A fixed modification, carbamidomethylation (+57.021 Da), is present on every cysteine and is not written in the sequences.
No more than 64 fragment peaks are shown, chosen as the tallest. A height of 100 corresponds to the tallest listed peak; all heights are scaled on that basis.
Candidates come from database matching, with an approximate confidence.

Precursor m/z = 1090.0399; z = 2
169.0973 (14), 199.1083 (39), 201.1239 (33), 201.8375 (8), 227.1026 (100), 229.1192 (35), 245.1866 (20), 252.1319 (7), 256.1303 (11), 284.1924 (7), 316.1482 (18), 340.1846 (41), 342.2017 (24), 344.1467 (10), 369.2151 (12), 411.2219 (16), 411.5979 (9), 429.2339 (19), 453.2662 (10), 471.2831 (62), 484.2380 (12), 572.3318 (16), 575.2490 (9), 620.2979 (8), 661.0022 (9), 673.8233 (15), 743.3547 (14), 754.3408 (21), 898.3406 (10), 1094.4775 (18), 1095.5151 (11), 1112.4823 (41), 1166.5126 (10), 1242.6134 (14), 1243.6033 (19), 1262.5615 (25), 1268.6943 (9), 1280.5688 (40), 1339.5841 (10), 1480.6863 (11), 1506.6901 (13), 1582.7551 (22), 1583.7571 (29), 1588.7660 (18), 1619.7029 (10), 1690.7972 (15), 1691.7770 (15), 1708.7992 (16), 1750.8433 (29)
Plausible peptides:
* IDISPAPENPHYCLTPELL [99%]
Mods: only the fixed ones; Molecular formula: C98H151N23O31S; Theoretical neutral mass: 2178.0667 Da; Error: -0.7 ppm; Explained intensity: 48%; Protein: Dedicator of cytokinesis protein 7 (DOCK7, Q96N67); Position in protein: 511-529; Peptide ends: one end was not made by the enzyme; Stretches of unproven order: I1-D2, P5-A6, E8-N9, P10-L14, P16-E17
Ion assignments:
mz,ion
201.1239,a_2
229.1192,b_2
245.1866,y_2
256.1303,int. SPA
316.1482,int. DIS
340.1846,int. PEL
342.2017,b_3
369.2151,int. ISPA
411.2219,b_4-H2O
429.2339,b_4
453.2662,y_4-H2O
471.2831,y_4
572.3318,y_5
743.3547,y_12++
1242.6134,y_10
1582.7551,y_13
1583.7571,y_13 13C
1690.7972,b_15-H2O
1691.7770,b_15-NH3
1708.7992,b_15
1750.8433,y_15

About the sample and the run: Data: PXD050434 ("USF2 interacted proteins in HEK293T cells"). The sample was taken from Homo sapiens. Digestion of the proteins employed trypsin. Note that the data were acquired on Orbitrap Exploris 240 with HCD fragmentation.